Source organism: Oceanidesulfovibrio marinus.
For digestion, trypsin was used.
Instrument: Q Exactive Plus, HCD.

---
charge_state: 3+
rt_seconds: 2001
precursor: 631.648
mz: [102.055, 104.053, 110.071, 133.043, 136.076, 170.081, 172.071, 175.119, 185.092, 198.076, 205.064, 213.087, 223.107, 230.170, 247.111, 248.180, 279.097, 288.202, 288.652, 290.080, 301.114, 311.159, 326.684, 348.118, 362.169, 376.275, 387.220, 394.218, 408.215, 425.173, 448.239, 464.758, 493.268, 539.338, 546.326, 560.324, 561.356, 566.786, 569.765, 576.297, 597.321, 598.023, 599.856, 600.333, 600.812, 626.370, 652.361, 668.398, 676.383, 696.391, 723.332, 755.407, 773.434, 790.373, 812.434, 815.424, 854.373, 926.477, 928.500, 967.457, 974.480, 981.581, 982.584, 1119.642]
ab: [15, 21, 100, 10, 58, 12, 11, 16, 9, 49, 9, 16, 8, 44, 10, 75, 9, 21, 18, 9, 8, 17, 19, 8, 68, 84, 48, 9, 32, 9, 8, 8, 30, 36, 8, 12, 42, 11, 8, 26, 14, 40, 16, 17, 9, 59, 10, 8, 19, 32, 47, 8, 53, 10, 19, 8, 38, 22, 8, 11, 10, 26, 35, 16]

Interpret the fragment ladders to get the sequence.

The precursor at m/z 631.648, charge 3+, has a neutral mass of 1891.922 Da.

For the y series, read from the C-terminus and start from water plus a proton (19.018):
y1 376.275: +357.257 = K(+229.16)
y2 539.338: +163.063 = Y
y3 626.370: +87.032 = S
y4 755.407: +129.037 = E
y5 812.434: +57.027 = G
y6 926.477: +114.043 = N
MH+ minus the last y ion: 966.45 = residues not identified by this step

Beginning at a proton (1.007), read the b ions from the N-terminus:
b? 448.239: +447.232 = a gap, perhaps A + M(+15.99), or M + S, after taking off the terminal +229.16
b? 576.297: +128.058 = Q
b? 723.332: +147.035 = M(+15.99)
b? 854.373: +131.041 = M
b? 967.457: +113.084 = L/I

Result: [447.232]QM[Oxidation]MLNGESYK[TMT6plex], incomplete where a mass is shown. Each L may be isoleucine.

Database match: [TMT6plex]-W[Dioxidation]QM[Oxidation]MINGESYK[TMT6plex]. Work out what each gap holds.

[TMT6plex]-W[Dioxidation] weighs 447.232, for the gap of 447.232.
Peptide mass: 1891.921 Da (calculated).

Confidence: 90%
Fragment assignments:
102.055  imm(E)
104.053  imm(M)
136.076  imm(Y)
230.170  intact tag
301.114  internal NGE
376.275  y1
448.239  b1
539.338  y2
576.297  b2
626.370  y3
723.332  b3
755.407  y4
790.373  b4-CH4SO
812.434  y5
854.373  b4
926.477  y6
967.457  b5